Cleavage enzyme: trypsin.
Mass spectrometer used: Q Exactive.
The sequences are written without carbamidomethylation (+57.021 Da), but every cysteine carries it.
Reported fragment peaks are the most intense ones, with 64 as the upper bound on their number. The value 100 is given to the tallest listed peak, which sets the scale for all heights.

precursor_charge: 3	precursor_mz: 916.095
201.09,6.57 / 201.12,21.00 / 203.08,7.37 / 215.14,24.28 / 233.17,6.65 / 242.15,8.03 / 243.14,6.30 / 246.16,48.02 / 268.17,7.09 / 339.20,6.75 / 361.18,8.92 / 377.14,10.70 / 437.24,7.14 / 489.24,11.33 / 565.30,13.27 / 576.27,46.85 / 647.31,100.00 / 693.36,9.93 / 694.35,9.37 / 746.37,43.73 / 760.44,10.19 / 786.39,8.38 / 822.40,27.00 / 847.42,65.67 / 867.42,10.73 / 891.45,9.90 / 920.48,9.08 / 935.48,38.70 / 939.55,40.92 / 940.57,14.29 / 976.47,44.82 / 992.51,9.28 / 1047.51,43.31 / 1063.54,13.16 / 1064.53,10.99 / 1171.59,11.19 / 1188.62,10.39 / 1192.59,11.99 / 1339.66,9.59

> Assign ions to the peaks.
mz,ion
246.16,y2+ +AR
361.18,y3+ +D
489.24,y4+ +Q
576.27,y5+ +S
647.31,y6+ +A
746.37,y7+ +V
847.42,y8+ +T
976.47,y9+ +E
1047.51,y10+ +A
565.30,b6+
693.36,b7+ +Q
822.40,b8+ +E
935.48,b9+ +I
992.51,b10+ +G
1063.54,b11+ +A
1192.59,b12+ +E
1339.66,b13+ +F
201.09,int AE
201.12,int TV
215.14,int EL-CO
242.15,int LQ
243.14,int EL
377.14,int FND
437.24,int PPEL

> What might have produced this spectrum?
AGPPELQEIGAEFNDMAETVASQDAR
Confidence: almost certain

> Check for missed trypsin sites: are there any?
No missed sites.